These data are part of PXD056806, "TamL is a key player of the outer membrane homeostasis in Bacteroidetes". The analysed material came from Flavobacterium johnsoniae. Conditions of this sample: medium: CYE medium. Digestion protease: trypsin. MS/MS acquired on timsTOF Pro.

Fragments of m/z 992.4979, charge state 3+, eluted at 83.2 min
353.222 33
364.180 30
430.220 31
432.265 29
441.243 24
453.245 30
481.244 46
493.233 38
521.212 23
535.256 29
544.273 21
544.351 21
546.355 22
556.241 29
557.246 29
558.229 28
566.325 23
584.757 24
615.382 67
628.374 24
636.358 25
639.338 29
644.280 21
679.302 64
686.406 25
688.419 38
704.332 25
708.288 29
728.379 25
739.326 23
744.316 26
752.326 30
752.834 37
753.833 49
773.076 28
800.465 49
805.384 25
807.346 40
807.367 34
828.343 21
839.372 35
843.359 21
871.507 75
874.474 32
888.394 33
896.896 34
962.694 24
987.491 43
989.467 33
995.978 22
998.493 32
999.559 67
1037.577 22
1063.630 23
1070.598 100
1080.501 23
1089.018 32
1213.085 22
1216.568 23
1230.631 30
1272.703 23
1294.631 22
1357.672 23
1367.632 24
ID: YDLESAQYTYESALASLAQANAALVNAK
Confidence: 0.90
Could also be: -
PTMs: none; Molecular formula: C131H203N33O46; Matched intensity: 27%; Backbone bonds with an ion: 9 of 27; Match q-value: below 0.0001; Species: Flavobacterium johnsoniae; Observed mass: 2974.472 Da
Identified fragments: 364.180 a3, 544.351 y5, 556.241 int. QYTY, 615.382 y6, 679.302 b6, 686.406 y7, 800.465 y8, 807.346 b7, 871.507 y9, 999.559 y10, 1070.598 y11